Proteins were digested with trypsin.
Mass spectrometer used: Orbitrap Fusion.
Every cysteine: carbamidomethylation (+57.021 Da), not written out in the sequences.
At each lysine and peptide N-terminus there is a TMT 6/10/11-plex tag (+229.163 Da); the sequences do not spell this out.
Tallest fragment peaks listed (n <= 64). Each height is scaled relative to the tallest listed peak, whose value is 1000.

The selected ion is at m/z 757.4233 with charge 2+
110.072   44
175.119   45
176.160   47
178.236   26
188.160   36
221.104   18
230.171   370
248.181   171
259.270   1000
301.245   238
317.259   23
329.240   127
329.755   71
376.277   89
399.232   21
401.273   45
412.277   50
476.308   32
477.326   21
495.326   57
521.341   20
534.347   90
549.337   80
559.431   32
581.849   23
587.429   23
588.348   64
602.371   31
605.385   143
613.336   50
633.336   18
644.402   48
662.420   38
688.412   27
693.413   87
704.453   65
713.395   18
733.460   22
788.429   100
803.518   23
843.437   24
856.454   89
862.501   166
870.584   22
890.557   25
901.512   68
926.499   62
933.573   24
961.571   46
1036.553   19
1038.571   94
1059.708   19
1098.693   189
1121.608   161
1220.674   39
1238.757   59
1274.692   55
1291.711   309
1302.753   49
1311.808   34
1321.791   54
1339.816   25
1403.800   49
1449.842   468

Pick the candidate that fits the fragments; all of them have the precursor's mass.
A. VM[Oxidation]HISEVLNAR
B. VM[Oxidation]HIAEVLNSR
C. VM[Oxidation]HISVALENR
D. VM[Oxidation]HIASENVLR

VM[Oxidation]HIAEVLNSR (B). For the b and y ions, the match counts are 6 for A, 9 for B, 6 for C and 7 for D.

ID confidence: confident
Peak labels:
110.072,immonium H
175.119,y_1
230.171,whole tag
301.245,a_1
329.240,b_1
399.232,b_5(2+)
412.277,b_2-CH4SO
549.337,b_3-CH4SO
588.348,y_5
613.336,b_3
662.420,b_4-CH4SO
733.460,b_5-CH4SO
788.429,y_7
862.501,b_6-CH4SO
901.512,y_8
926.499,b_6
961.571,b_7-CH4SO
1038.571,y_9
1121.608,y_10-CH4SO